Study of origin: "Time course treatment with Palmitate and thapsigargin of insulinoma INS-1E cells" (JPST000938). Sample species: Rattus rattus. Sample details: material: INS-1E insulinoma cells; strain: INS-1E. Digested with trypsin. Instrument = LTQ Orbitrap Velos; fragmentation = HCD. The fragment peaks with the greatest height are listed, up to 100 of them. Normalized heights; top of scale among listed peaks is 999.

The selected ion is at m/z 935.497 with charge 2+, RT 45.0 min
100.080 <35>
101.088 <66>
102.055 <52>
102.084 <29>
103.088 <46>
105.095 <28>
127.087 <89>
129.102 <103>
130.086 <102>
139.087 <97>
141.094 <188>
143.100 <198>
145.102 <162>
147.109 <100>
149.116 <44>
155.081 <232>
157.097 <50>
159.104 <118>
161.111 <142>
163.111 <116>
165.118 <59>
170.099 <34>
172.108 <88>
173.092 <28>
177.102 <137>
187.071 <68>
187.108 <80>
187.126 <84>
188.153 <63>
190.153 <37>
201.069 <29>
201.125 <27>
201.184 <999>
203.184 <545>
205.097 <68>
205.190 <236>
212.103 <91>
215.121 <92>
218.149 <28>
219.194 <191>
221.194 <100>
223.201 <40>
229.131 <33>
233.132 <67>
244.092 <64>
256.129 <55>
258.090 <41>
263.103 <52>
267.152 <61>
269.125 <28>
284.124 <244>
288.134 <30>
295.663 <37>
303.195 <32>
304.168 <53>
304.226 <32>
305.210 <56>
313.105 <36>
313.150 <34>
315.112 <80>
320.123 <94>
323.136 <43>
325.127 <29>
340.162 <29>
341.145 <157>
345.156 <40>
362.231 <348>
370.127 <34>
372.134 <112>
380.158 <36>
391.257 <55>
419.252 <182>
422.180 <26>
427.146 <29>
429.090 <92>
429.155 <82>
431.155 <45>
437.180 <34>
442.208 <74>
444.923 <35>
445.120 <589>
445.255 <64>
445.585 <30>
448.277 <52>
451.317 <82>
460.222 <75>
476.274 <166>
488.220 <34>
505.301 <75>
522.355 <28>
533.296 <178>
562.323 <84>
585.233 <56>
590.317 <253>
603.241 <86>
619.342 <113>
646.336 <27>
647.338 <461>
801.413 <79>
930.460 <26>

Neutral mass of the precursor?
1868.979 Da, the result of (m/z minus 1.00728) times 2.

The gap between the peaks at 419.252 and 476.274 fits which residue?
The distance between the peaks is 57.022, which fits the residue mass of glycine (G), 57.021.

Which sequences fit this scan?
[iTRAQ8plex]-GGGGGGPGEGFDVAK[iTRAQ8plex]
Probability correct: 99%

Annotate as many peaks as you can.
| m/z | ion |
|---|---|
| 647.338 | b6 |
| 362.231 | b1 |
| 590.317 | b5 |
| 419.252 | b2 |
| 533.296 | b4 |
| 476.274 | b3 |
| 619.342 | a6 |
| 562.323 | a5 |
| 451.317 | y1 |
| 801.413 | b8 |
| 505.301 | a4 |
| 305.210 | tag ion |
| 391.257 | a2 |
| 448.277 | a3 |
| 102.055 | Imm-E |
| 522.355 | y2 |
| 930.460 | b9 |

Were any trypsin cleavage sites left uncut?
It has none.

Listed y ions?
y1 and y2.